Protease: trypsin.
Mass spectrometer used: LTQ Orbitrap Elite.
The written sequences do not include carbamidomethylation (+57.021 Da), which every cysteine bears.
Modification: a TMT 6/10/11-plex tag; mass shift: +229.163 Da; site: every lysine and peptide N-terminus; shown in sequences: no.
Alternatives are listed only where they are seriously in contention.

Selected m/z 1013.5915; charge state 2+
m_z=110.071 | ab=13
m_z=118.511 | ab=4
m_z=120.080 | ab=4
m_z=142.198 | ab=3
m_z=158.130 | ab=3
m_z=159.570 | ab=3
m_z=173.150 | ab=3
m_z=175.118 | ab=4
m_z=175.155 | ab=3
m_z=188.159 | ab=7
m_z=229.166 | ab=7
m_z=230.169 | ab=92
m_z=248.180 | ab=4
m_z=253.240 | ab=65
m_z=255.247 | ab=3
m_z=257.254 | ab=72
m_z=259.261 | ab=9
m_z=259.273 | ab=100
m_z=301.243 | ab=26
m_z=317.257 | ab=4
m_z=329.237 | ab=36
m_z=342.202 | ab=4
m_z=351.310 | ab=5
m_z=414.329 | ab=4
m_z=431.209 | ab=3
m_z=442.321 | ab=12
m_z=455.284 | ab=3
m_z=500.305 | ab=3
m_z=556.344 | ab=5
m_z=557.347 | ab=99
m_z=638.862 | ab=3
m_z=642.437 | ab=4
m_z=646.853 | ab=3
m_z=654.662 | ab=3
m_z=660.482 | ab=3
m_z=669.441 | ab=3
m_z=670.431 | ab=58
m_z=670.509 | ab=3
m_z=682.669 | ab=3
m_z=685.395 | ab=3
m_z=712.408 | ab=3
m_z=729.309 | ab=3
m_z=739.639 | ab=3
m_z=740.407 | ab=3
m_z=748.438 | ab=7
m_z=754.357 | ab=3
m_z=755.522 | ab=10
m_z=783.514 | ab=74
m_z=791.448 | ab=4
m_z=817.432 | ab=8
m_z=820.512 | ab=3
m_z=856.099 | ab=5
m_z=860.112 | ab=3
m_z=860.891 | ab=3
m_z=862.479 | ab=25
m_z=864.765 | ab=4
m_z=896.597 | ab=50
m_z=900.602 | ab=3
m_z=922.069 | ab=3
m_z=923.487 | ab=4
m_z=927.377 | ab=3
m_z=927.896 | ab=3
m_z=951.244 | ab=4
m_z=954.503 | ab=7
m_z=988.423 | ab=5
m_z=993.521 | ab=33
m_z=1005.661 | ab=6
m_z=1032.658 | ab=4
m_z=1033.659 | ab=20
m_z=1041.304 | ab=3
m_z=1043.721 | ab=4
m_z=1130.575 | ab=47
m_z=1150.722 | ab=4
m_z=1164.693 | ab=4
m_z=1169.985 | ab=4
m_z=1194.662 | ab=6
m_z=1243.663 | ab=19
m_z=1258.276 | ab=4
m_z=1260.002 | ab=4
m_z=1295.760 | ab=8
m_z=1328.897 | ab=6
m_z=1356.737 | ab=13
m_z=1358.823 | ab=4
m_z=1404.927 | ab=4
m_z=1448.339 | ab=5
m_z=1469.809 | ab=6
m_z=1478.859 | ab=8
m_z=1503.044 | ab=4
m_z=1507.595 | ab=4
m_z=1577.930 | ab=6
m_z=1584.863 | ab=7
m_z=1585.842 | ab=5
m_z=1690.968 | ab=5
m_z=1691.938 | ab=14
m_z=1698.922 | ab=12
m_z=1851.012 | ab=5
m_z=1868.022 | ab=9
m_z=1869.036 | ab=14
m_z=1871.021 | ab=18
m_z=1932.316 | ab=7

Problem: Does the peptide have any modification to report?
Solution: The answer is no.

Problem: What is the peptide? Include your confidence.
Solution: VIDLLLHMNKVDSA
Confidence in the match: 98%

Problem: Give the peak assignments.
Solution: y5 = 748.438, y6 = 862.479, y7 = 993.521, y8 = 1130.575, y9 = 1243.663, y10 = 1356.737, y12 = 1584.863, b1 = 329.237, b2 = 442.321, b3 = 557.347, b4 = 670.431, b5 = 783.514, b6 = 896.597, b7 = 1033.659, b8 = 1164.693, a1 = 301.243, a2 = 414.329, a4 = 642.437, a5 = 755.522, a7 = 1005.661, int. IDL = 342.202, int. IDLL = 455.284, int. HMNK = 740.407, immonium H = 110.071, tag ion = 230.169

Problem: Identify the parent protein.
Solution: Glyceraldehyde-3-phosphate dehydrogenase (MGAL_10B004219, A0A8B6DZ81), residues 322 to 335.

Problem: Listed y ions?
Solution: y5, y6, y7, y8, y9, y10 and y12.

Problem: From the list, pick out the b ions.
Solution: b1, b2, b3, b4, b5, b6, b7 and b8.